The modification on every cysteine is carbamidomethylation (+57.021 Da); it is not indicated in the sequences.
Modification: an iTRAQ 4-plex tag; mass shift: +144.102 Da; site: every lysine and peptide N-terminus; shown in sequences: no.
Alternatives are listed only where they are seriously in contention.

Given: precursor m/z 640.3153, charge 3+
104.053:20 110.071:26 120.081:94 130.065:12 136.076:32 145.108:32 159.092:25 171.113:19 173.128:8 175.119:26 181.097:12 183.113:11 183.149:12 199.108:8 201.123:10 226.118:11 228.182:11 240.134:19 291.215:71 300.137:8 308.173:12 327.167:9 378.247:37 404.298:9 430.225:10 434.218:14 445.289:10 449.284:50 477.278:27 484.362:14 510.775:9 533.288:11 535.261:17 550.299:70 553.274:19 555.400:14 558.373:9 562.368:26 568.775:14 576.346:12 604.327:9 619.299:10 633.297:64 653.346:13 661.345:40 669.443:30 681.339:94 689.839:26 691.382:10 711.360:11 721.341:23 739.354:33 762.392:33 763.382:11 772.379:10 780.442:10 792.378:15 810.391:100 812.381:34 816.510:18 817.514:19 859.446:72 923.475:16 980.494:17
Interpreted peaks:
175.119,y1
434.218,y4
533.288,y5
604.327,y6
661.345,y7
762.392,y8
859.446,y9
430.225,y9(2+)
308.173,b1
550.299,b3
681.339,b4
812.381,b5
653.346,a4
327.167,PTGA internal
104.053,Imm-M
120.081,Imm-F
136.076,Imm-Y
145.108,intact tag
Peptide: YLEMMFTPTGAVMGAR, 99%
PTMs: only the fixed ones
Calculated monoisotopic mass: 1917.9273 Da
Matched intensity: 40%
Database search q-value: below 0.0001
Observed mass: 1917.924 Da
Stretches of unproven order: L2-E3, F6-T7, M13-A15

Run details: The sample comes from Mus musculus. Cleavage enzyme: trypsin. MS instrument: Q Exactive.